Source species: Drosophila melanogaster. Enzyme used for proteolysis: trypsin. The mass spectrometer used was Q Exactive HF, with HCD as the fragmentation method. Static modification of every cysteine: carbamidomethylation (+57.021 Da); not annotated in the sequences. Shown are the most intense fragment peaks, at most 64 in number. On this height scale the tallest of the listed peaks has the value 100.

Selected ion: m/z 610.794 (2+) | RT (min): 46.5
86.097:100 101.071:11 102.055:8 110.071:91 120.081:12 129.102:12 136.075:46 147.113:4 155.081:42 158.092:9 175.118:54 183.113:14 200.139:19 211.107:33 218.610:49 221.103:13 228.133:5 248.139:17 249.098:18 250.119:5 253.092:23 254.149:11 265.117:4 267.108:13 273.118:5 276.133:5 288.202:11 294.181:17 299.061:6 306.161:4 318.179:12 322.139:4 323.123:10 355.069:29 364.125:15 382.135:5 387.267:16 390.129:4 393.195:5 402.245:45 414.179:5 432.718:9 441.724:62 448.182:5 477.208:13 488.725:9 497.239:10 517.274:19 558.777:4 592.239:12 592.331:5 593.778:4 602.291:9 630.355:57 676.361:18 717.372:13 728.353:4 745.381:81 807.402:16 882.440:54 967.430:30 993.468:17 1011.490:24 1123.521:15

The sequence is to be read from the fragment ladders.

The precursor has m/z 610.794 and charge 2+, which gives a neutral mass of 1219.573 Da.

For the y series, read from the C-terminus and start from water plus a proton (19.018):
y1 175.118: +156.100 = R
y2 288.202: +113.084 = L/I
y3 387.267: +99.065 = V
y ion 676.361: +289.094 = a gap of unknown composition
y ion 807.402: +131.041 = M
y ion 967.430: +160.028 = C(+57.02)
y ion 1123.521: +156.091 = tentatively R, or G + V, order unknown
Taking the last y ion from MH+ leaves 97.06 = P

For the b series, read from the N-terminus and start from a proton (1.007):
b2 155.081: +154.074 = tentatively G + P, order unknown
b3 254.149: +99.068 = V
b4 414.179: +160.030 = C(+57.02)

Across the two ladders, b 155.081 to the complement of y 1123.521: 57.01 = G

Reading, N- to C-terminus: PGVCM<gap 289.094>VLR (unresolved stretches are given as masses). I and L are not distinguished.

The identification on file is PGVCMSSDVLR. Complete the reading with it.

The gap of 289.094 is SSD, calculated 289.091.
Total: 1219.569 Da calculated, 1219.573 Da from the precursor.

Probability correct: 99%
Peak identities:
ion	m/z
y1	175.12
y2	288.20
y3	387.27
y6	676.36
y7	807.40
y8	967.43
y10	1123.52
b2	155.08
b3	254.15
b4	414.18
y1-NH3	158.09
immonium L/I	86.10